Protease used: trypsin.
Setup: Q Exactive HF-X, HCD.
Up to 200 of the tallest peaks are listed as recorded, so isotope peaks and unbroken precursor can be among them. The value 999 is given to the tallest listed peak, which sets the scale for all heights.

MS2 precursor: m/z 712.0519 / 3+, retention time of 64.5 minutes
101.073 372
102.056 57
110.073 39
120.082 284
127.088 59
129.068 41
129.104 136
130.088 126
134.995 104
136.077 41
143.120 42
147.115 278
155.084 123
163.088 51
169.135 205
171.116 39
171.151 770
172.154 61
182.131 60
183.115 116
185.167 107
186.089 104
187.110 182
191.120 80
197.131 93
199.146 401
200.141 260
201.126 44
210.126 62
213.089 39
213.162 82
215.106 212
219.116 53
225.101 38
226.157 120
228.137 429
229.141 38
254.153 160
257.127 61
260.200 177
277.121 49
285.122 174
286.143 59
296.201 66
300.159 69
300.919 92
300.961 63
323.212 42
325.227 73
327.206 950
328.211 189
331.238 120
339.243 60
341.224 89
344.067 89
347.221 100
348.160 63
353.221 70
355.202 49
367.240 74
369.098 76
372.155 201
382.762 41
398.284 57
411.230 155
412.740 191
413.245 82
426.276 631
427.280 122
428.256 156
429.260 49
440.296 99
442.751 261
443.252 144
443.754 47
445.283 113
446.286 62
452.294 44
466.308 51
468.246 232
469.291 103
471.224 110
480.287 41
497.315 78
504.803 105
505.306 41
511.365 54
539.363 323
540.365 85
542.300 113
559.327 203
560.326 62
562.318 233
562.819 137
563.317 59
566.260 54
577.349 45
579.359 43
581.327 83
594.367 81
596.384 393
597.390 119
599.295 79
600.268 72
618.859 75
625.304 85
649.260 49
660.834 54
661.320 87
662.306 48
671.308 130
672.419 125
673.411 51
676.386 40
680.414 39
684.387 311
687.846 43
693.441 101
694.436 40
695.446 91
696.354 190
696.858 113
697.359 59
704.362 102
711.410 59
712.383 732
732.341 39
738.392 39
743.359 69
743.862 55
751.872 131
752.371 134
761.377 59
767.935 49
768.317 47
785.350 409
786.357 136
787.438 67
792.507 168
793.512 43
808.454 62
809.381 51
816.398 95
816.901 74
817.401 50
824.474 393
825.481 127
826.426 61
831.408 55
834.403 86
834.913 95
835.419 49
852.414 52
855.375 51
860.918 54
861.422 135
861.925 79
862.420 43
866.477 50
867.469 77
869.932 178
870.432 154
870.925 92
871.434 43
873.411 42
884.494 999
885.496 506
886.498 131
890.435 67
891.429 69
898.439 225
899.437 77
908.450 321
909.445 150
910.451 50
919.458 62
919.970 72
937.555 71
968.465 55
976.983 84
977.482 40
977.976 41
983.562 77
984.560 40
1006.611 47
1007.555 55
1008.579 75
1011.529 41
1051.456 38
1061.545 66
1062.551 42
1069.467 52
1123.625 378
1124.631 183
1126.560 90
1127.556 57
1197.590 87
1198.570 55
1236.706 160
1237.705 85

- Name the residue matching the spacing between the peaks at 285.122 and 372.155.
  Between the peaks lies a gap of 87.033, matching serine (S), for which the residue mass is 87.032.

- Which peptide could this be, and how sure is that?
  RPLTLNELADLINAEVSHE
Assignment confidence: 0.99

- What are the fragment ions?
  102.06: immonium E
110.07: immonium H
285.12: y2
372.16: y3
412.74: b7++
413.25: b7++ isotope
469.29: b8++
471.22: y4
504.80: b9++
505.31: b9++ isotope
562.32: b10++
562.82: b10++ isotope
563.32: b10++ 2nd isotope
599.30: y11++
600.27: y5
618.86: b11++
671.31: y6
767.94: b14++
768.32: y7-NH3
785.35: y7
786.36: y7 isotope
824.47: b7
825.48: b7 isotope
898.44: y8
899.44: y8 isotope
937.56: b8
1008.58: b9
1011.53: y9
1123.63: b10
1124.63: b10 isotope
1126.56: y10
1127.56: y10 isotope
1197.59: y11
1236.71: b11
1237.71: b11 isotope